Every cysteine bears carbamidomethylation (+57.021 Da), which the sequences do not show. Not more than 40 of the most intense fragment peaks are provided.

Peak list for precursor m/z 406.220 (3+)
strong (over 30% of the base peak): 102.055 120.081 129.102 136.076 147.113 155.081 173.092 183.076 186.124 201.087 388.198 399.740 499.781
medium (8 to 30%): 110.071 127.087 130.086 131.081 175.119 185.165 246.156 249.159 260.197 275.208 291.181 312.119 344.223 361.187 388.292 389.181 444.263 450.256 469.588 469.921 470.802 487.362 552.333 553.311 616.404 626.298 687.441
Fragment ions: [(102.055, "a1"), (129.102, "y1-18"), (130.086, "y1-17"), (147.113, "y1"), (173.092, "a2"), (183.076, "b2-18"), (201.087, "b2"), (275.208, "y2"), (312.119, "b3-18"), (344.223, "y6^2+"), (388.292, "y3"), (399.740, "y7-18^2+"), (444.263, "y8^2+"), (487.362, "y4"), (499.781, "y9-18^2+"), (616.404, "y5"), (687.441, "y6")]
Assignment: EAEAEAEVIKK
Chance of being right: 0.99
Chemical formula: C52H89N13O20
Calculated monoisotopic mass: 1215.6347 Da
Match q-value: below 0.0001
Protein match: Ribonuclease Y (rny, A0A139KXS6)
Protein positions: 64-74
Species: Bacteroides intestinalis
Order not fixed by the main ion series: E1-A2, A4-E5

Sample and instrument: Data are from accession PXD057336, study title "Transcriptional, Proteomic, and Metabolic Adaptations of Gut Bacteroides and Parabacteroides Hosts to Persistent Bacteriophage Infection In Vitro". Protease for the digest: trypsin. The measurements used Orbitrap Exploris 480 as the mass spectrometer and HCD for fragmentation.